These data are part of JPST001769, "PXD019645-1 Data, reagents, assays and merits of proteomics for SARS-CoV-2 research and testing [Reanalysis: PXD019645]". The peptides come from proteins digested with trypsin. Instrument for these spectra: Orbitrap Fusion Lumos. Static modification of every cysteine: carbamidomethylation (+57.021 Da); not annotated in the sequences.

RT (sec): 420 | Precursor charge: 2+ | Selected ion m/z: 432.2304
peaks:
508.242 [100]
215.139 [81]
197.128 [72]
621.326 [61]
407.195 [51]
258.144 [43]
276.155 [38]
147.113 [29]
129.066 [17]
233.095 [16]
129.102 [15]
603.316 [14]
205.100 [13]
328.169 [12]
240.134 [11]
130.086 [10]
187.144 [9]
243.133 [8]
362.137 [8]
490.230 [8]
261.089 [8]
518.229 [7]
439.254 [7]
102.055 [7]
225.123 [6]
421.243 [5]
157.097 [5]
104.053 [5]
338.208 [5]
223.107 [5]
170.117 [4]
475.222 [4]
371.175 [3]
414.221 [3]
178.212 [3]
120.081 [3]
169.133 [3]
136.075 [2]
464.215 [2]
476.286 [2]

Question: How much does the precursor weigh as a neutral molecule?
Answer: With 1.00728 as the proton mass, (m/z − 1.00728) × 2 = 862.446 Da.

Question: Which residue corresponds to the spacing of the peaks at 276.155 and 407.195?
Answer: The residue matching the gap of 131.040 is methionine (M), residue mass 131.040.

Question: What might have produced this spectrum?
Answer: EILTMEK 99%

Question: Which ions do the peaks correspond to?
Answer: 147.113 = y1, 276.155 = y2, 407.195 = y3, 508.242 = y4, 621.326 = y5, 243.133 = b2, 129.102 = y1-H2O, 130.086 = y1-NH3, 258.144 = y2-H2O, 490.230 = y4-H2O, 603.316 = y5-H2O, 225.123 = b2-H2O, 338.208 = b3-H2O, 439.254 = b4-H2O, 102.055 = a1, 215.139 = a2, 205.100 = int TM-CO, 233.095 = int TM, 261.089 = int ME, 362.137 = int TME, 475.222 = int LTME, 104.053 = imm. M